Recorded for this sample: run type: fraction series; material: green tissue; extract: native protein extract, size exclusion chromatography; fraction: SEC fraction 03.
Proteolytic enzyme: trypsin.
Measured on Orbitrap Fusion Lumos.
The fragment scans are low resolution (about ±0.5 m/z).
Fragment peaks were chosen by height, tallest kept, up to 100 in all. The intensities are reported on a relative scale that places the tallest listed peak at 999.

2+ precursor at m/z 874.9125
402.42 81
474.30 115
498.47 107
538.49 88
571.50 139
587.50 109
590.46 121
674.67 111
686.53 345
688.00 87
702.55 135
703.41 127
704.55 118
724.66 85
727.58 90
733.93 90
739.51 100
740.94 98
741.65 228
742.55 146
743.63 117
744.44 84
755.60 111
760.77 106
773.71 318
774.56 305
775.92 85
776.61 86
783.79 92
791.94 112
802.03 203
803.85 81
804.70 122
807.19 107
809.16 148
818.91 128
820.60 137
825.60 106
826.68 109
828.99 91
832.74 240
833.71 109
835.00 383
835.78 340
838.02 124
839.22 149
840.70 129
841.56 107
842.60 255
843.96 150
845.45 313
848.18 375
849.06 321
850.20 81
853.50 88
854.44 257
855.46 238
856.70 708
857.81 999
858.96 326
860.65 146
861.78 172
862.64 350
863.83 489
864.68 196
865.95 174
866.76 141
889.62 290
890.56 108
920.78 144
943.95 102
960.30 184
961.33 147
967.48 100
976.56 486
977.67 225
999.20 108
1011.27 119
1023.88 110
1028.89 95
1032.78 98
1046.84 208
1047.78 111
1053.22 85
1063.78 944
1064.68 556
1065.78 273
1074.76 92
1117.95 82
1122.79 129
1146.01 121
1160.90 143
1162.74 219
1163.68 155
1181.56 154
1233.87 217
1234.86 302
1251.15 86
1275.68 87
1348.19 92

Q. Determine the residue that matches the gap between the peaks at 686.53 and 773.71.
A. Observed difference: 87.18. Matching residue: serine (S). Residue mass: 87.03.

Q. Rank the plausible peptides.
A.
  DSSLIAVSSWNDNGQR	near certain, 99%

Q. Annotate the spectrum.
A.
mz,ion
1063.78,y9
1064.68,y9 isotope
976.56,y8
686.53,b7
773.71,b8
889.62,y7
842.60,b9-H2O
977.67,y8 isotope
1162.74,y10
1233.87,y11
1046.84,b10
1163.68,y10 isotope
860.65,b9
1160.90,b11
571.50,y5-H2O
474.30,y4
1047.78,b10 isotope
755.60,b8-H2O
587.50,b6
890.56,y7 isotope
498.47,b5-H2O
1275.68,b12

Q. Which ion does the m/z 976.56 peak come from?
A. m/z 976.56 is labelled y8, which refers to the last 8 residues (SWNDNGQR), charge 1+.

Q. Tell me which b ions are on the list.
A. b6, b7, b8, b9, b10, b11 and b12.

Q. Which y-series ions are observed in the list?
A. y4, y7, y8, y9, y10 and y11.

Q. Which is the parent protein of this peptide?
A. Alpha-1,3-mannosyl-glycoprotein 2-beta-N-acetylglucosaminyltransferase (GntI, D8S8W9), residues 222 to 237.